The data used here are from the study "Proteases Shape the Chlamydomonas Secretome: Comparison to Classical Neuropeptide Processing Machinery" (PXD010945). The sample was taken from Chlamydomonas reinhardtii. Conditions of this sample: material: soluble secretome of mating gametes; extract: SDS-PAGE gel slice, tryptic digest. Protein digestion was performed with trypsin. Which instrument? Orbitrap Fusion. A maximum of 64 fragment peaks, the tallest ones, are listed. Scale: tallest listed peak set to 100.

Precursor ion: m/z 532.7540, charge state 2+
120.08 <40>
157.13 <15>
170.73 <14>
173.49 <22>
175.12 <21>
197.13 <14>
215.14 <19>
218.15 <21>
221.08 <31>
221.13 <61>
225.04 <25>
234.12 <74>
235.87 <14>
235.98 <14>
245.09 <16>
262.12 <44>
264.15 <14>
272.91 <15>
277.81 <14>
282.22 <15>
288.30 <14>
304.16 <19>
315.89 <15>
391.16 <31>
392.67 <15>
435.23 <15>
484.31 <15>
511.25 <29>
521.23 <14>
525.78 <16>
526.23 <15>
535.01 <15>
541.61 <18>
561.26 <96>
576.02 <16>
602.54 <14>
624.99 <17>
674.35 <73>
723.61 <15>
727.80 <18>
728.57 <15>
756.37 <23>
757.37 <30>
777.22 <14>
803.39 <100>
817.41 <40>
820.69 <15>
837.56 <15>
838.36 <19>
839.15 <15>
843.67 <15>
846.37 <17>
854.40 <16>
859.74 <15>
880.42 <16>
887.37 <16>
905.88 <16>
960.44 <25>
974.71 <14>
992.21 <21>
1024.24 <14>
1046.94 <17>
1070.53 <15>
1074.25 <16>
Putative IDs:
#1 NFELGAEER (firm)
Mods: none
Molecular formula: C45H69N13O17
Calculated monoisotopic mass: 1063.4934 Da
Mass error: +0.0 ppm
Explained intensity: 34%
Bond coverage: 5 of 8
Protein: valine--tRNA ligase (CHLRE_07g350500v5, A0A2K3DL88)
Protein's organism: Chlamydomonas reinhardtii
Order taken from the database: N1-F2, L4-G5, A6-E7
Matched peaks: y1 (175.12) | y2 (304.16) | y6 (674.35) | y7 (803.39) | b2 (262.12) | b3 (391.16) | b5 (561.26) | b2-NH3 (245.09) | a2 (234.12) | imm F (120.08)